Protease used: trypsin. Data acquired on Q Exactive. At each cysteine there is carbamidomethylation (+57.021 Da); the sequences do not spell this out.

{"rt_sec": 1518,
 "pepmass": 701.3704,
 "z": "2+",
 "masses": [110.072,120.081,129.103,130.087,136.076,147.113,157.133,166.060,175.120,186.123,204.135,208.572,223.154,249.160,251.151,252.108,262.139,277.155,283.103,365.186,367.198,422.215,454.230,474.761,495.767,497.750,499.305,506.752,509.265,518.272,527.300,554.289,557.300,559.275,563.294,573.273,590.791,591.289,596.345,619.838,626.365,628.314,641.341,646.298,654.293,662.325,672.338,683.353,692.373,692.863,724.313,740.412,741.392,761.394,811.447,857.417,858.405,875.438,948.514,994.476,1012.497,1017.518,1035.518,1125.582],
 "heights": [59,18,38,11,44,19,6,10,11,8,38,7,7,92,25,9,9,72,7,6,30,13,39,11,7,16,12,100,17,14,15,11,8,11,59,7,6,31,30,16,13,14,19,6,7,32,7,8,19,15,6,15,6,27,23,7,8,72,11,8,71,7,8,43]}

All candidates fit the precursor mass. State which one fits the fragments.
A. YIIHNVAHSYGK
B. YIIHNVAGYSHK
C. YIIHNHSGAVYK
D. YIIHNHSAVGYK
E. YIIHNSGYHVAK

A, sequence YIIHNVAHSYGK.

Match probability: 0.99
Assignments:
imm(H) 110.07
y1-H2O 129.10
y1-NH3 130.09
imm(Y) 136.08
y1 147.11
y2-H2O 186.12
y2 204.14
IH-CO internal 223.15
a2 249.16
IH internal 251.15
HN internal 252.11
b2 277.16
y3 367.20
HNVA internal 422.22
y4 454.23
b8^2 474.76
y9-H2O^2 497.75
a4 499.31
y9^2 506.75
b9-H2O^2 509.27
b9^2 518.27
b4 527.30
y10-H2O^2 554.29
y10^2 563.29
y5-H2O 573.27
y5 591.29
y11^2 619.84
b11^2 628.31
b5 641.34
y6 662.33
b6 740.41
y7 761.39
b7 811.45
y8-NH3 858.41
y8 875.44
b8 948.51
y9 1012.50
b9-H2O 1017.52
y10 1125.58